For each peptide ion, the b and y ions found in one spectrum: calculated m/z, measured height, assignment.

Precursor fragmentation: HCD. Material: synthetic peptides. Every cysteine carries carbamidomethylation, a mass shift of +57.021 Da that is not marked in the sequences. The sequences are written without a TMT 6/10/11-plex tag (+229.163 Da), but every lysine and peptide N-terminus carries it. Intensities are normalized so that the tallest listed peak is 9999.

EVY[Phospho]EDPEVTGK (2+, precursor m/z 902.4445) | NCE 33
359.213[2500] <b1>,
376.276[900] <y1>,
433.297[1500] <y2>,
458.281[1300] <b2>,
534.345[2099] <y3>,
633.413[1000] <y4>,
701.311[600] <b3>,
762.456[200] <y5>,
830.353[900] <b4>,
859.509[9999] <y6>,
945.380[8100] <b5>,
974.536[700] <y7>,
1103.578[400] <y8>,
1171.476[600] <b7>,
1270.544[500] <b8>,
1346.608[400] <y9>,
1428.613[100] <b10>,
1445.676[400] <y10>

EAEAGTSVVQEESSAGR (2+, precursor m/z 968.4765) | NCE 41
175.119[4099] <y1>,
232.140[1200] <y2>,
303.178[1400] <y3>,
359.213[9999] <b1>,
390.210[1600] <y4>,
430.250[5200] <b2>,
477.242[5297] <y5>,
559.292[8700] <b3>,
606.284[3300] <y6>,
630.330[3501] <b4>,
687.351[3000] <b5>,
735.327[1000] <y7>,
788.399[2700] <b6>,
863.385[1100] <y8>,
875.431[4799] <b7>,
962.454[1400] <y9>,
974.499[2700] <b8>,
1061.522[700] <y10>,
1073.568[1500] <b9>,
1148.554[1000] <y11>,
1201.626[400] <b10>,
1249.602[500] <y12>,
1306.623[1300] <y13>,
1330.669[200] <b11>,
1377.661[1800] <y14>,
1459.711[100] <b12>,
1506.703[500] <y15>,
1577.740[1100] <y16>

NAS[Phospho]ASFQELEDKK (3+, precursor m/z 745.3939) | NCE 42
344.213[8398] <b1>,
367.270[9999] <y2^2+>,
376.276[5800] <y1>,
415.250[3798] <b2>,
424.784[1700] <y3^2+>,
489.305[1000] <y4^2+>,
545.847[1700] <y5^2+>,
610.369[700] <y6^2+>,
674.398[700] <y7^2+>,
733.534[2400] <y2>,
740.318[200] <b5>,
747.932[400] <y8^2+>,
791.448[500] <y9^2+>,
826.967[300] <y10^2+>,
848.561[1000] <y3>,
977.603[1100] <y4>,
1090.687[600] <y5>,
1219.730[400] <y6>

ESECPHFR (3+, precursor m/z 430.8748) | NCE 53
175.119[9999] <y1>,
230.127[1000] <y3^2+>,
322.187[5898] <y2>,
446.245[3701] <b2>,
459.246[2500] <y3>,
556.299[1800] <y4>,
575.287[600] <b3>

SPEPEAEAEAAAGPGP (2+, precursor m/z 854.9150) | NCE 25
116.071[500] <y1>,
173.092[1600] <y2>,
270.145[9999] <y3>,
327.166[5600] <y4>,
398.203[1899] <y5>,
469.241[500] <y6>,
543.298[400] <b3>,
1169.552[700] <b9>,
1240.589[1000] <b10>,
1311.627[2700] <b11>,
1382.664[5400] <b12>,
1439.685[6000] <b13>